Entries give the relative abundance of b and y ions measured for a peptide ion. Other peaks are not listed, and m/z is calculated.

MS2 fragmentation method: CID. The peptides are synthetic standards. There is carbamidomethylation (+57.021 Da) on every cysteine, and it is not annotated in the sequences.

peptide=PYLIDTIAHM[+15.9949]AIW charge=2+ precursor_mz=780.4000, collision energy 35
621.813 100 "b11^2"
678.355 58 "b12^2"
1242.619 13 "b11"
586.294 12 "b10^2"
1355.703 11 "b12"
1073.508 6 "y9"
602.318 6 "b5"
374.207 6 "b3"
744.350 5 "y6"
958.482 4 "y8"
673.313 4 "y5"
1186.593 3 "y10"
261.123 3 "b2"
1024.546 3 "b9"
487.292 3 "b4"
1299.677 3 "y11"
318.181 2 "y2"
816.450 2 "b7"
887.487 2 "b8"
703.366 2 "b6"
857.434 1 "y7"
1171.582 1 "b10"
512.777 1 "b9^2"
536.254 1 "y4"
650.342 1 "y11^2"
537.258 1 "y9^2"
731.874 1 "y12^2"
1462.740 1 "y12"
389.218 1 "y3"
593.800 1 "y10^2"
429.221 1 "y7^2"

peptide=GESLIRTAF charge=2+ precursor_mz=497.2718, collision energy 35
828.457 100 "b8"
414.732 95 "b8^2"
607.356 91 "y5"
166.086 58 "y1"
807.472 53 "y7"
404.240 30 "y7^2"
656.373 28 "b6"
757.420 24 "b7"
387.187 23 "b4"
720.440 20 "y6"
187.071 20 "b2"
274.103 15 "b3"
338.171 13 "y3"
237.123 13 "y2"
304.182 4 "y5^2"
494.272 4 "y4"
379.214 3 "b7^2"
468.761 2 "y8^2"
500.271 1 "b5"

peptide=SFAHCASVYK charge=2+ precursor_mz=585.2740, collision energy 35
468.224 100 "y8^2"
432.705 80 "y7^2"
727.344 68 "y6"
864.403 43 "y7"
935.440 34 "y8"
567.314 32 "y5"
1023.435 28 "b9"
860.372 21 "b8"
310.176 20 "y2"
443.204 20 "b4"
541.758 16 "y9^2"
235.108 15 "b2"
496.277 12 "y4"
674.271 12 "b6"
761.304 8 "b7"
603.234 7 "b5"
409.245 7 "y3"
306.145 4 "b3"
512.221 2 "b9^2"
430.690 1 "b8^2"
337.639 1 "b6^2"
381.155 1 "b7^2"
364.176 1 "y6^2"
302.121 1 "b5^2"
1082.509 1 "y9"
284.160 1 "y5^2"

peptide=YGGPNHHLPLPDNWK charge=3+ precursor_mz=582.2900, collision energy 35
438.709 100 "b8^2"
659.315 97 "y5"
869.452 86 "y7"
876.411 59 "b8"
435.229 57 "y7^2"
543.778 56 "b10^2"
762.889 37 "y13^2"
763.327 37 "b7"
791.400 32 "y14^2"
649.817 22 "b12^2"
487.236 17 "b9^2"
491.771 15 "y8^2"
447.235 12 "y3"
799.879 11 "b14^2"
772.399 11 "y6"
560.301 11 "y9^2"
382.167 10 "b7^2"
706.839 9 "b13^2"
734.378 8 "y12^2"
375.166 5 "b4"
330.161 4 "y5^2"
221.092 4 "b2"
489.209 4 "b5"
333.192 4 "y2"
626.268 3 "b6"
386.703 3 "y6^2"
982.536 2 "y8"
1086.548 2 "b10"
592.304 2 "b11^2"
278.114 2 "b3"
313.638 1 "b6^2"
973.464 1 "b9"
1119.595 1 "y9"
167.100 1 "y2^2"

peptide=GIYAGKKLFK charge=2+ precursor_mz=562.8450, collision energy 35
477.792 100 "y8^2"
720.477 49 "y6"
791.514 38 "y7"
978.577 26 "b9"
954.577 26 "y8"
334.176 24 "b3"
831.509 15 "b8"
535.360 15 "y4"
534.334 12 "y9^2"
405.213 9 "b4"
407.265 9 "y3"
294.181 9 "y2"
663.455 9 "y5"
396.261 8 "y7^2"
718.425 8 "b7"
489.792 4 "b9^2"
462.235 4 "b5"
590.330 3 "b6"
360.742 3 "y6^2"
171.113 3 "b2"
416.258 1 "b8^2"
332.231 1 "y5^2"
1067.661 1 "y9"

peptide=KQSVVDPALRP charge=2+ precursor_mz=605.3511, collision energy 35
553.346 100 "y5"
657.357 50 "b6"
953.541 25 "y9"
547.819 25 "b10^2"
767.441 18 "y7"
541.304 17 "y10^2"
1081.600 15 "y10"
668.373 11 "y6"
542.330 9 "b5"
866.509 6 "y8"
443.261 4 "b4"
477.274 4 "y9^2"
456.293 4 "y4"
825.446 4 "b8"
257.161 3 "b2"
272.172 3 "y2"
413.227 3 "b8^2"
344.193 2 "b3"
385.256 2 "y3"
329.182 2 "b6^2"
938.531 2 "b9"
754.409 2 "b7"
1094.632 2 "b10"
277.176 2 "y5^2"
384.224 1 "y7^2"

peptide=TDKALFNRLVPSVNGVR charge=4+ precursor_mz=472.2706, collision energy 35
445.252 100 "y4"
579.835 98 "b10^2"
671.878 52 "b12^2"
721.412 47 "b13^2"
331.209 30 "y3"
364.706 17 "y7^2"
448.254 16 "b12^3"
223.130 15 "y4^2"
386.893 14 "b10^3"
530.301 13 "b9^2"
481.277 12 "b13^3"
519.291 11 "b14^3"
538.298 8 "b15^3"
453.261 7 "y12^3"
272.664 6 "y5^2"
571.321 6 "b16^3"
544.320 6 "y5"
175.119 5 "y1"
419.243 5 "b11^3"
274.187 4 "y2"
557.334 4 "y15^3"
353.870 3 "b9^3"
529.298 3 "b5"
631.352 3 "y6"
728.405 3 "y7"
628.362 2 "b11^2"
414.240 2 "y8^2"
595.676 2 "y16^3"
548.833 2 "y10^2"
605.854 2 "y11^2"
404.239 1 "y11^3"
395.708 1 "b7^2"
217.082 1 "b2"
676.366 1 "b6"
316.175 1 "b8^3"
316.180 1 "y6^2"
1158.663 1 "b10"
416.214 1 "b4"
265.153 1 "b5^2"
806.944 1 "b15^2"
345.177 1 "b3"
679.389 1 "y12^2"
338.687 1 "b6^2"
173.092 1 "b3^2"
473.759 1 "b8^2"
778.433 1 "b14^2"
166.108 1 "y3^2"
827.473 1 "y8"
790.409 1 "b7"
771.449 1 "y14^2"
1059.595 1 "b9"
946.510 1 "b8"
735.931 1 "y13^2"
137.597 1 "y2^2"
940.557 1 "y9"

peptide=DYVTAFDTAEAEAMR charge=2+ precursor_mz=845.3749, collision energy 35
1140.499 100 "y10"
993.431 77 "y9"
706.319 62 "y6"
706.330 62 "y13^2"
1312.584 46 "y12"
1313.553 45 "b12"
697.319 34 "b6"
1211.536 34 "y11"
577.276 32 "y5"
878.404 29 "y8"
777.356 28 "y7"
506.239 26 "y4"
377.197 20 "y3"
1184.511 19 "b11"
984.431 19 "b9"
550.251 18 "b5"
1113.474 18 "b10"
913.394 15 "b8"
378.166 13 "b3"
1384.590 11 "b13"
812.346 10 "b7"
279.098 9 "b2"
1515.631 9 "b14"
479.214 9 "b4"
656.796 7 "y12^2"
306.159 5 "y2"
1411.652 3 "y13"
570.753 1 "y10^2"
787.861 1 "y14^2"
606.272 1 "y11^2"
497.219 1 "y9^2"
389.182 1 "y7^2"

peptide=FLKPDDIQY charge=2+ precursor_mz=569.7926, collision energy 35
479.256 100 "b8^2"
957.504 54 "b8"
829.445 48 "b7"
750.330 26 "y6"
878.425 21 "y7"
310.140 16 "y2"
182.081 16 "y1"
716.361 12 "b6"
261.160 11 "b2"
389.255 8 "b3"
415.226 8 "b7^2"
601.334 3 "b5"
538.251 2 "y4"
496.258 1 "y8^2"
653.278 1 "y5"
358.684 1 "b6^2"
991.509 1 "y8"
301.171 1 "b5^2"
243.657 1 "b4^2"
486.307 1 "b4"